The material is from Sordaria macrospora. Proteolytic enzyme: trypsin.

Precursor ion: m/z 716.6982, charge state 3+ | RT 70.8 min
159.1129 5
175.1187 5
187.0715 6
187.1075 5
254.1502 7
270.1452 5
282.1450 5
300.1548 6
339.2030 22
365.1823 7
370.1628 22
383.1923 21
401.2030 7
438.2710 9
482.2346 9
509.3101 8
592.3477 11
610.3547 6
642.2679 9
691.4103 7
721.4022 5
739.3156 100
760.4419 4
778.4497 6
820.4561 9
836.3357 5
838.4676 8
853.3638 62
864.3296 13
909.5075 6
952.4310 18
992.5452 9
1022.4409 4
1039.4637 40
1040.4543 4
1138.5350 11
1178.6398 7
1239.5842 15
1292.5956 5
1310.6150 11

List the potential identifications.
EGLTPLQVATVSVNPC[Carbamidomethyl]SGYR
Reliability: high, 99%
Close rivals: none in contention

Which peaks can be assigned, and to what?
{"y1": 175.1187, "y4": 482.2346, "y5": 642.2679, "y6": 739.3156, "y6++": 370.1628, "y7": 853.3638, "y8": 952.4310, "y9": 1039.4637, "y10": 1138.5350, "y11": 1239.5842, "y12": 1310.6150, "b2": 187.0715, "b3": 300.1548, "b4": 401.2030, "b8": 838.4676, "b9": 909.5075, "y7-NH3": 836.3357, "y9-NH3": 1022.4409, "y12-H2O": 1292.5956, "b3-H2O": 282.1450, "b4-H2O": 383.1923, "b8-H2O": 820.4561, "b10-H2O": 992.5452, "b12-H2O": 1178.6398, "int. VS-CO": 159.1129, "int. VS": 187.1075, "int. PLQ": 339.2030, "int. PLQV": 438.2710, "int. PLQVA": 509.3101, "int. PLQVAT": 610.3547}

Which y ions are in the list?
y1, y4, y5, y6, y7, y8, y9, y10, y11 and y12.

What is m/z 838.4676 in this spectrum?
m/z 838.4676 is identified as b8, representing the first 8 residues (EGLTPLQV), charge 1+.

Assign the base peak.
The peak at m/z 739.3156 belongs to y6, i.e. the last 6 residues (PCSGYR), charge 1+.

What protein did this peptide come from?
enoyl-[acyl-carrier-protein] reductase (SMACR_01336, A0A8S8ZWC3), residues 187 to 206.